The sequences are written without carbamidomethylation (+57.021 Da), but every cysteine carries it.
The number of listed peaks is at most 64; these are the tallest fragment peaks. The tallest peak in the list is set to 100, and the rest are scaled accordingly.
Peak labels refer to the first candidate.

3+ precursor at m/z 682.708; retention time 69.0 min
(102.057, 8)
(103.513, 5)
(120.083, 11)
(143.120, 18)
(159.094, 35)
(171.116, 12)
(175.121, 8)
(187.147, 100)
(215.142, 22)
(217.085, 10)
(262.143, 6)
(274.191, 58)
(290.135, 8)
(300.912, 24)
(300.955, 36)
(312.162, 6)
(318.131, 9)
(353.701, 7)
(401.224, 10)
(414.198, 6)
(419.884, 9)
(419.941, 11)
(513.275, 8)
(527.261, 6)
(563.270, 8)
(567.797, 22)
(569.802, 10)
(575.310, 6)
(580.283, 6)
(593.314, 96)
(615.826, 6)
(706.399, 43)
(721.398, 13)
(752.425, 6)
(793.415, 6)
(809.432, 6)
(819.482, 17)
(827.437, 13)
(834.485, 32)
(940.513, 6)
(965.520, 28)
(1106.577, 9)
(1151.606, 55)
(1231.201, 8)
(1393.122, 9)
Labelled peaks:
102.057: E immonium
120.083: F immonium
143.120: a2+
171.116: b2+
175.121: y1+
274.191: y2+
353.701: y6++
414.198: b4+
513.275: b5+
575.310: y5-H2O+
593.314: y5+
706.399: y6+
809.432: b8-H2O+
819.482: y7+
827.437: b8+
940.513: b9+
Candidate peptides:
* AVENVNTVISEAILGFDVR (prob. 99%)
Mods: none; Elemental formula: C90H148N24O30; Bonds covered: 10 of 18; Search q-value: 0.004; From protein: Enolase (eno, A0A2R7ZY60); Protein's organism: Carnobacterium divergens; Neutral mass: 2045.102 Da

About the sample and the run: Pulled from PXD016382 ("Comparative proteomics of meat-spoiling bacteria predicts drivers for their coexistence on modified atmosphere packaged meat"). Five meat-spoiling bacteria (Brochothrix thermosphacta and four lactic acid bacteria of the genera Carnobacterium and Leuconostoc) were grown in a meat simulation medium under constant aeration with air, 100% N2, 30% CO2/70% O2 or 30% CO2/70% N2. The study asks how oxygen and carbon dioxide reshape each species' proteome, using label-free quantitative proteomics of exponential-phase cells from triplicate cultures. Experimental condition: material: bacterial cells; medium: meat simulation medium; time: exponential growth phase. Digested with trypsin. The instrument in this experiment was Q Exactive HF-X; ions were fragmented by HCD.